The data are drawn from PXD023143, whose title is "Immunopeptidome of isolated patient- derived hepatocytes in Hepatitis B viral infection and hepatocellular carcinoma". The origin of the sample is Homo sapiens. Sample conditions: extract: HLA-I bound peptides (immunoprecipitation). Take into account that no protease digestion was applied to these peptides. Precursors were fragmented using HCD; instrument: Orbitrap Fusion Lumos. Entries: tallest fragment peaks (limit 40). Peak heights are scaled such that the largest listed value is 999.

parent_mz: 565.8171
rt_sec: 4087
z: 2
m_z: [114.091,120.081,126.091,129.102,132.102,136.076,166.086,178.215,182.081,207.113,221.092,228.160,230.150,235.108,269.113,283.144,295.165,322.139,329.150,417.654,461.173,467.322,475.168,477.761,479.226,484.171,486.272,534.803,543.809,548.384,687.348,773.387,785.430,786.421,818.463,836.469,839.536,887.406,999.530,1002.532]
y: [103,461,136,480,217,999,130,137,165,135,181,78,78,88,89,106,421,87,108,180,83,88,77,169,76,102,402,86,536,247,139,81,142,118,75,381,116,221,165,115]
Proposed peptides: {"KTKPFSFYL": 0.99}
Modifications: none; Precursor error: +2.2 ppm; Intensity explained: 41%; Bonds covered: 5 of 8; From protein: Alanine--glyoxylate aminotransferase (AGXT, P21549); Observed mass: 1129.620 Da
Peak identities:
114.091,y1-H2O
120.081,imm(F)
132.102,y1
136.076,imm(Y)
230.150,b2
295.165,y2
479.226,int. PFSF
773.387,y6
818.463,b7-H2O
836.469,b7
999.530,b8
1002.532,y8